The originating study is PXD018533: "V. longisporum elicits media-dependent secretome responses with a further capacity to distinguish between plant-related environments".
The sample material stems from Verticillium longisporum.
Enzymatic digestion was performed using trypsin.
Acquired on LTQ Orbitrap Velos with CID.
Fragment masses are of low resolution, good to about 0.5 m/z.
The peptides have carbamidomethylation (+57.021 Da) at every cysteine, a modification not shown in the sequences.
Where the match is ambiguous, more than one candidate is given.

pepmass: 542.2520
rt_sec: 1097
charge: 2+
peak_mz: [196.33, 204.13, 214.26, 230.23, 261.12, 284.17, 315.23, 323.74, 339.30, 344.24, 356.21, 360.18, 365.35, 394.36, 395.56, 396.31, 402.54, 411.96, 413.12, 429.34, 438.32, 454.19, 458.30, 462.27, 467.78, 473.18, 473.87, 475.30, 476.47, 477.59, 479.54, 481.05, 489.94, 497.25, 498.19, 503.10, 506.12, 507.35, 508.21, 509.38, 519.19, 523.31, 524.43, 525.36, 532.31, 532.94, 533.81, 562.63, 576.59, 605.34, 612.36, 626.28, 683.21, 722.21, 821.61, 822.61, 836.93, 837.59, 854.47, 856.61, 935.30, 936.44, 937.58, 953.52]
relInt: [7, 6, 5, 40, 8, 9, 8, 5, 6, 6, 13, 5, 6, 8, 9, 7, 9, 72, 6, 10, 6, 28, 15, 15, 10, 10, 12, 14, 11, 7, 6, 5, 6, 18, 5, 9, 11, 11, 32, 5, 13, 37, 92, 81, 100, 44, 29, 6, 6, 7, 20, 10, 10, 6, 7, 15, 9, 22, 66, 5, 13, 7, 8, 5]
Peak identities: y2+ 230.23, y3+ 344.24, y5+ 458.30, y6+ 605.34, y8+ 856.61, b3+ 365.35, b5+ 626.28, b6+ 683.21, b8+ 854.47, b4-NH3+ 462.27, precursor-H2O++ 532.94
Interpretation: NIHNFGGNPN
Est. probability: 99%
Modifications: none
Elemental formula: C46H66N16O15
Monoisotopic mass: 1082.4894 Da
Matched intensity: 20%
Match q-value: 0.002
Protein: Carboxylic ester hydrolase (BN1708_010255, A0A0G4KPQ8)
Location: 198-207
Species: Verticillium longisporum
Neutral mass: 1082.489 Da
Peptide ends: one end was not made by the enzyme
Order taken from the database: N1-I2, P9-N10